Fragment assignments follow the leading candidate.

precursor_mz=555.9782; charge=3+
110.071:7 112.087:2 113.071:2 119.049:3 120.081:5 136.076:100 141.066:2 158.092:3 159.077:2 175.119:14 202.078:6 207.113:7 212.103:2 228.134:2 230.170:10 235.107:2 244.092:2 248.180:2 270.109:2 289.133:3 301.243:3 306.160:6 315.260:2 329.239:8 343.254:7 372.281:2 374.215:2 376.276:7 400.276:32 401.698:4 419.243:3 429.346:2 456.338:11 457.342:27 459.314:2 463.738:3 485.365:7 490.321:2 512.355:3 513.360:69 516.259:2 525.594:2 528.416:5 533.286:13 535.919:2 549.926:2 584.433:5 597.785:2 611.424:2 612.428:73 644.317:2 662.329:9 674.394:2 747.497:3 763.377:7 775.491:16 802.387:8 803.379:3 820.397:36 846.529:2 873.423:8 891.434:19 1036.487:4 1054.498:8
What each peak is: 136.076 [imm Y]; 612.428 [b4]; 513.360 [b3]; 820.397 [y7]; 400.276 [b2]; 891.434 [y8]; 775.491 [b5]; 175.119 [y1]; 533.286 [y4]; 230.170 [cleaved tag]; 662.329 [y5]; 802.387 [y7-18]; 873.423 [y8-18]; 1054.498 [y9]; 329.239 [b1]; 763.377 [y6]; 207.113 [internal-YA-28]; 485.365 [a3]; 306.160 [y2]; 584.433 [a4]; 1036.487 [y9-18]; 401.698 [y7-18^2]; 803.379 [y7-17]; 289.133 [y2-17]; 301.243 [a1]; 419.243 [y3]; 747.497 [a5]; 158.092 [y1-17]; 235.107 [internal-YA]; 516.259 [y4-17]; 244.092 [internal-EN]; 141.066 [internal-GT-18]; 372.281 [a2]; 846.529 [b6]; 228.134 [internal-NL]; 644.317 [y5-18]; 112.087 [imm R-17]; 159.077 [internal-GT]
Matches:
1) (+229.16)-VAIVYAGTENLMR: 99%
Mods: a TMT 6/10/11-plex tag on the N-terminus
Monoisotopic mass: 1664.9123 Da
Intensity explained: 82%
Bond coverage: 12 of 12
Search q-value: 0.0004
Peptide ends: one end was not made by the enzyme

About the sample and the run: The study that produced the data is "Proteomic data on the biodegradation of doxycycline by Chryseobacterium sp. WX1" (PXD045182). Sample: Chryseobacterium sp. P567. Sample details: strain: WX1; material: cells; time: 24 h; medium: doxycycline degradation medium. Cleavage enzyme: trypsin. MS/MS on Orbitrap Exploris 480, fragmentation by HCD.